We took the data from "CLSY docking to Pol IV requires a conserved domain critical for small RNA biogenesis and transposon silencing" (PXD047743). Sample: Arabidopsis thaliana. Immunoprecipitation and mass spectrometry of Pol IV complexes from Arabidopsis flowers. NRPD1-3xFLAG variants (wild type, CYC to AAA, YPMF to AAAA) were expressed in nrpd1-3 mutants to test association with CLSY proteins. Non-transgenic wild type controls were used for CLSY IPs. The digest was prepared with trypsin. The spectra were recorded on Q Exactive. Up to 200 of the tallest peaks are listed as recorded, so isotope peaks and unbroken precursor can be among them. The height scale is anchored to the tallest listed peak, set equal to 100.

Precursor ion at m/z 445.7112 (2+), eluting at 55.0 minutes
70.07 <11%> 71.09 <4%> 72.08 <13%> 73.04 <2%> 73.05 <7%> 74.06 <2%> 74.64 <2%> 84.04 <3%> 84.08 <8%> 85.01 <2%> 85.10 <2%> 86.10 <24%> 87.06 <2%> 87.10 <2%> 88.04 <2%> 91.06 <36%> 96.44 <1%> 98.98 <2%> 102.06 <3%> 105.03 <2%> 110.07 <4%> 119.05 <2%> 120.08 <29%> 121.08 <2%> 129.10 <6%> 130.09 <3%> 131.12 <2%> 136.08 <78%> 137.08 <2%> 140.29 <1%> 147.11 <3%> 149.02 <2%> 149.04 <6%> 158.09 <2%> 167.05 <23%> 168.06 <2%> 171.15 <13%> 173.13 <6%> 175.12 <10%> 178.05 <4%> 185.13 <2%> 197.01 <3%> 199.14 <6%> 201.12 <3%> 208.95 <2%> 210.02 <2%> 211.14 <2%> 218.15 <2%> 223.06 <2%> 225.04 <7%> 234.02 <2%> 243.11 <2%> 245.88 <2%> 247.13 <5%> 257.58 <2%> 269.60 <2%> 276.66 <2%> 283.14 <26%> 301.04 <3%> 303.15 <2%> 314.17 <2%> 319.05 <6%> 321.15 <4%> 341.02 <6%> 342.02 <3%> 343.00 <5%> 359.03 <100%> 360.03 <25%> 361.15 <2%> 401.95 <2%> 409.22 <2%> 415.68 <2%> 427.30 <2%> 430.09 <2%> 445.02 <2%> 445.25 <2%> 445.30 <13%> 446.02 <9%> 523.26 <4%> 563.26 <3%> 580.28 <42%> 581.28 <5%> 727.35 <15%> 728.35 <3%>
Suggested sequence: YFGNAYR
Chance of being right: 99%
Other contenders: none found
Modifications: none
Elemental formula: C42H55N11O11
Monoisotopic mass: 889.4083 Da
Mass error: -0.5 ppm
Bond coverage: 5 of 6
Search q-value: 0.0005
Fragment ions: 136.08 Imm-Y, 580.28 y5, 120.08 Imm-F, 283.14 a2, 727.35 y6, 175.12 y1, 581.28 y5 M+1, 321.15 y2-17, 523.26 y4, 563.26 y5-17, 728.35 y6 M+1, 137.08 Imm-Y M+1, 243.11 int GNA, 158.09 y1-17, 409.22 y3, 87.06 Imm-N, 121.08 Imm-F M+1